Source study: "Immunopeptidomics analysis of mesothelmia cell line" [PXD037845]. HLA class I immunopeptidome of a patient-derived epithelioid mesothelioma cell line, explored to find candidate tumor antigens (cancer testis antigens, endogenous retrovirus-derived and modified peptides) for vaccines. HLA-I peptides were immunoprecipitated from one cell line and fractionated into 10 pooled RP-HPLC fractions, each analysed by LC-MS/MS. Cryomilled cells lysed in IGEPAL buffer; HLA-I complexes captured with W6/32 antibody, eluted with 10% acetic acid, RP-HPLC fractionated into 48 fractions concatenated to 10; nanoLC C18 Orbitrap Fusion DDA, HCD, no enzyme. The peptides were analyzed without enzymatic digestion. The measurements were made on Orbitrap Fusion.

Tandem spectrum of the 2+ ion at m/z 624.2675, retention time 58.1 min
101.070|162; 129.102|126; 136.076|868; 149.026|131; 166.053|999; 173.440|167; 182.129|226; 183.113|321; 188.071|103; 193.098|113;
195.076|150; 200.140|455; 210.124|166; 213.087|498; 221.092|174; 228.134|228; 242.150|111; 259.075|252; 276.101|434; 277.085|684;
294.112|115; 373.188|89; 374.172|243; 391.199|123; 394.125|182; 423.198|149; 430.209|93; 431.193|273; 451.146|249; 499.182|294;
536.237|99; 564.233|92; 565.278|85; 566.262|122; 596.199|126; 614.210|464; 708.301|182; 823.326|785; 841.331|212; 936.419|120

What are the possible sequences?
1. QVYGYDDLQM[Oxidation], probability 0.99

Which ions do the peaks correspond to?
* 101.070 = a(1)
* 136.076 = imm Y
* 166.053 = y(1)
* 193.098 = internal YG-CO
* 200.140 = a(2)
* 210.124 = b(2)-H2O
* 221.092 = internal YG
* 228.134 = b(2)
* 242.150 = internal LQ
* 276.101 = y(2)-H2O
* 277.085 = y(2)-NH3
* 294.112 = y(2)
* 373.188 = b(3)-H2O
* 374.172 = b(3)-NH3
* 391.199 = b(3)
* 394.125 = internal YDD
* 430.209 = b(4)-H2O
* 431.193 = b(4)-NH3
* 451.146 = internal GYDD
* 499.182 = internal YGYD
* 708.301 = b(6)-H2O
* 823.326 = b(7)-H2O
* 841.331 = b(7)
* 936.419 = b(8)-H2O

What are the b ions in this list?
b2, b3 and b7.

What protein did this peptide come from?
Ubiquitin-associated protein 2-like (UBAP2L, Q14157), residues 816 to 825.